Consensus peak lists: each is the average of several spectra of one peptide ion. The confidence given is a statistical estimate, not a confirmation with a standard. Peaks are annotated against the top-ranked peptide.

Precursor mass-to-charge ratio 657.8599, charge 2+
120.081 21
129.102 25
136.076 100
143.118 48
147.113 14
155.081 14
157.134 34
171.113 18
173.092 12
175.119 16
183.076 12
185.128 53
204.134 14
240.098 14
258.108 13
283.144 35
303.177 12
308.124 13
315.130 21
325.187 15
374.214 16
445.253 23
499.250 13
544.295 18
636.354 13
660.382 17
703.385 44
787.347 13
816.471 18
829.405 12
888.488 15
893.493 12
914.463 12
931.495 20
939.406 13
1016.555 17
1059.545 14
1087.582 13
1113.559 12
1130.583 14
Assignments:
ion	m/z
a2	157.134
y1	175.119
b2	185.128
y3	303.177
int(AGAD)	315.130
y4	374.214
y5	445.253
b6	499.250
y7	703.385
y8	816.471
y9-NH3	914.463
y9	931.495
y11	1059.545
y12-NH3	1113.559
y12	1130.583
Match: IAAGADISK(+43.01)AAAGR
Probability: 0.99
Chemical formula: C54H95N19O19; Matched intensity: 39%; Source protein: DNA-binding protein HU-beta (hupB, P0ACF4); Taxon: Escherichia coli; Residues whose order the peaks leave open: I1-A2, G4-A5, S8-K9, A12-G13

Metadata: Species sampled: Escherichia coli. Note that fragmentation was by HCD.